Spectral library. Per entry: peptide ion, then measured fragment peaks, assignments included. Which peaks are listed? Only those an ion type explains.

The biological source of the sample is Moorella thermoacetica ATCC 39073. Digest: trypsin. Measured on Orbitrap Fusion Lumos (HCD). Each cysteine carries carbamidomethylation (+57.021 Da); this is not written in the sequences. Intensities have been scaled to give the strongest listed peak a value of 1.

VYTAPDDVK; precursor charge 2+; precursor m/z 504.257
147.113:1.00 <y1>
136.076:0.70 <imm Y>
129.103:0.63 <y1-H2O>
573.289:0.55 <y5>
130.087:0.52 <y1-NH3>
235.144:0.46 <a2>
745.375:0.39 <y7>
454.722:0.34 <y8++>
328.114:0.25 <int. PDD>
246.181:0.20 <y2>
Confidence: near certain, 99%